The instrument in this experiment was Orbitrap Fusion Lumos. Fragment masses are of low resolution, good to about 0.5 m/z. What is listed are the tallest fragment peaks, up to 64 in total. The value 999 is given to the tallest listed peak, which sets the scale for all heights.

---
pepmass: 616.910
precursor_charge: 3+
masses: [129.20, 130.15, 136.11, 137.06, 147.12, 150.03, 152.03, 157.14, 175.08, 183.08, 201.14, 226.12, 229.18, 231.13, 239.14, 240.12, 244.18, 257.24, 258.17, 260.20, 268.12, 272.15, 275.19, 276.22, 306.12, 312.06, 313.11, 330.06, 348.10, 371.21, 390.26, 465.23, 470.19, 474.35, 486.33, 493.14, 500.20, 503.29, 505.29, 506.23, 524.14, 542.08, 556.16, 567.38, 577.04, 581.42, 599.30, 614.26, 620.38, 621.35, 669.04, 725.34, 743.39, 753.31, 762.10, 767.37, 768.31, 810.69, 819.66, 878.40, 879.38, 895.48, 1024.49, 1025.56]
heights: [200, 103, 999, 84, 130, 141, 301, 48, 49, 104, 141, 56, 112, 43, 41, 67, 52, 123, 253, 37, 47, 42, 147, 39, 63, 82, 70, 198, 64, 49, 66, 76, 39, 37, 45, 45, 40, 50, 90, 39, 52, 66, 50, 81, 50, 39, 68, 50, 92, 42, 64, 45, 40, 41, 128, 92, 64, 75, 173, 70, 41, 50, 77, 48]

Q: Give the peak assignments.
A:
258.17  a3 or y2-NH3
129.20  y1-H2O
819.66  y14-H3PO4 2+
275.19  y2
201.14  a2
147.12  y1
762.10  y13-H3PO4 2+
257.24  y2-H2O
229.18  b2
620.38  y5
767.37  y6
505.29  y4
1024.49  y8
878.40  y7-NH3
599.30  b6-H3PO4
390.26  y3
669.04  y11-H3PO4 2+
577.04  y9 2+
895.48  y7
1025.56  y8 iso1
621.35  y5 iso1
879.38  y7-NH3 iso1
506.23  y4 iso1

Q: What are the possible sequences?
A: LDGES[+79.9663]DKEQFDDDQK
Probability: 0.99

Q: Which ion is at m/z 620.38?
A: Ion y5 is the peak at m/z 620.38: the last 5 residues (DDDQK), charge 1+.

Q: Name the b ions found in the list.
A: b2.

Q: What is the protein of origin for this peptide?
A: Calmodulin-regulated spectrin-associated protein 2 (Camsap2, Q8C1B1), residues 1116 to 1130.